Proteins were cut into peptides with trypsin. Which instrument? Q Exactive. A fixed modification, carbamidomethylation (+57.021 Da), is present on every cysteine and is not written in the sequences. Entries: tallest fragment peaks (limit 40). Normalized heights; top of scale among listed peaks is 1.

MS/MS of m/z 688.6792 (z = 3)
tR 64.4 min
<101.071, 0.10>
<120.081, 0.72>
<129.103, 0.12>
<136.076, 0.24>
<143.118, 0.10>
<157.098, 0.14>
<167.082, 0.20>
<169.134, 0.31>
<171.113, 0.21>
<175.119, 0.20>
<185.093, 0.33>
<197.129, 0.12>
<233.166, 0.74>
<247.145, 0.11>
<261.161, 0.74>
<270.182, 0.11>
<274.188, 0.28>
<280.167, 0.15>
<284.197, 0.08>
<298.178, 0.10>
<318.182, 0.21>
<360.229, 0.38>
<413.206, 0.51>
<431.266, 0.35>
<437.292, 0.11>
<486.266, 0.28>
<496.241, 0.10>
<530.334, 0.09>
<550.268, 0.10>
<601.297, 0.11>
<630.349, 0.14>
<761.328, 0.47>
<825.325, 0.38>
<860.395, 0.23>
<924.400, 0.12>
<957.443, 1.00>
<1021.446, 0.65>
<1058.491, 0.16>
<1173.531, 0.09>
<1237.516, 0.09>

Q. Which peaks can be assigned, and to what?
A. 175.119 -> y1, 274.188 -> y2, 550.268 -> y4, 825.325 -> y6, 924.400 -> y7, 1021.446 -> y8, 1237.516 -> y10, 261.161 -> b2, 360.229 -> b3, 431.266 -> b4, 530.334 -> b5, 486.266 -> y4-CH4SO, 601.297 -> y5-CH4SO, 761.328 -> y6-CH4SO, 860.395 -> y7-CH4SO, 957.443 -> y8-CH4SO, 1058.491 -> y9-CH4SO, 1173.531 -> y10-CH4SO, 233.166 -> a2, 143.118 -> internal VA-CO, 157.098 -> internal PS-CO, 167.082 -> internal PS-H2O, 169.134 -> internal VP-CO, 171.113 -> internal VA, 185.093 -> internal PS, 197.129 -> internal VP, 247.145 -> internal FV, 270.182 -> internal VAV, 280.167 -> internal PSL-H2O, 298.178 -> internal PSL, 318.182 -> internal FVA, 413.206 -> internal PSLD, 120.081 -> immonium F

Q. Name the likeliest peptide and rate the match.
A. LFVAVPSLDTPVCDM[Oxidation]EVR
ID confidence: very high, 99%
Close rivals: nothing close

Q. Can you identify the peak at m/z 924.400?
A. That's y7 at m/z 924.400, in other words the last 7 residues (VCDMEVR), charge 1+.

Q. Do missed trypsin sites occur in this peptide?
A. No, none.

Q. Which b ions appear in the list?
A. b2, b3, b4 and b5.

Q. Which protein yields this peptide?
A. Thiol peroxidase (FUT82_11250, A0AAE6IV94, Treponema phagedenis), residues 46 to 63 (not unique: other genes encoding it, 1).